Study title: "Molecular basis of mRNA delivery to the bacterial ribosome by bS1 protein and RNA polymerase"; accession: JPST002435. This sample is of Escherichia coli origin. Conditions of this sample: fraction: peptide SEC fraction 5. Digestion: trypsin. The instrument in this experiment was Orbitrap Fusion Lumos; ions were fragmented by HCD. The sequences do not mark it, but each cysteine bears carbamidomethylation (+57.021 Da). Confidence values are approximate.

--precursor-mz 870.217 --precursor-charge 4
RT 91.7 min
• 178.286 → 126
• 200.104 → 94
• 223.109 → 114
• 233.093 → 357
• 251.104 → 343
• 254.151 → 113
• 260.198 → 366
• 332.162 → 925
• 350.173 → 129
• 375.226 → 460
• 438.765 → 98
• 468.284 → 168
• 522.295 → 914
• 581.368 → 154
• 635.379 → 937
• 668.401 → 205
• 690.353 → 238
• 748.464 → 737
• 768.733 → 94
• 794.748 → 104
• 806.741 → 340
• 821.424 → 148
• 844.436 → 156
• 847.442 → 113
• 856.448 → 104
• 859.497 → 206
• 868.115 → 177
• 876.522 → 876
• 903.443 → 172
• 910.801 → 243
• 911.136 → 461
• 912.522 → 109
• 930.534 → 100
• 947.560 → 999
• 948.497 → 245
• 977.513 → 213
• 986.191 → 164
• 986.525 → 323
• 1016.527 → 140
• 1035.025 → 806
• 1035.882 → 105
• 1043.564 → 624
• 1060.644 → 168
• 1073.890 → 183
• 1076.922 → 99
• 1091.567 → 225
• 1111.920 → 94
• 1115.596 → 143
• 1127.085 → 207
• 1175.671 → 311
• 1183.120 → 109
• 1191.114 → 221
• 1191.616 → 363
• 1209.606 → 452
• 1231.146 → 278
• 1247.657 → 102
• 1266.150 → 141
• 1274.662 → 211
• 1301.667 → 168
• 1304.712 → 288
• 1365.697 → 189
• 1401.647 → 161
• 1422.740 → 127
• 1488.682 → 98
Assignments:
m/z 200.104: internal AQ
m/z 223.109: a2
m/z 233.093: b2-H2O
m/z 251.104: b2
m/z 254.151: internal VPG
m/z 260.198: y2
m/z 332.162: b3-H2O
m/z 350.173: b3
m/z 375.226: y3
m/z 438.765: y7²⁺
m/z 468.284: internal PGVTL
m/z 522.295: y4
m/z 581.368: internal PGVTLI
m/z 635.379: y5
m/z 748.464: y6
m/z 806.741: b22³⁺
m/z 844.436: b23³⁺
m/z 859.497: y7-NH3
m/z 868.115: b24³⁺
m/z 876.522: y7
m/z 910.801: b25³⁺
m/z 911.136: b25³⁺ iso1
m/z 912.522: b9-H2O
m/z 930.534: b9
m/z 947.560: y8
m/z 986.191: b27³⁺
m/z 986.525: b27³⁺ iso1
m/z 1043.564: y28³⁺
m/z 1060.644: y9
m/z 1175.671: y10
m/z 1209.606: b22²⁺
m/z 1231.146: y21²⁺
m/z 1266.150: b23²⁺
m/z 1274.662: y22²⁺
m/z 1301.667: b24²⁺
m/z 1304.712: y11
m/z 1365.697: b25²⁺
Possible sequences:
1) YSVPGVTLISPPPHHDIYSIEDLAQLIFDLK: 0.99
Formula: C163H249N37O47
Calculated monoisotopic mass: 3476.8232 Da
Intensity explained: 72%
Protein: Glutamate synthase [NADPH] large chain (gltB, P09831)
Observed mass: 3476.839 Da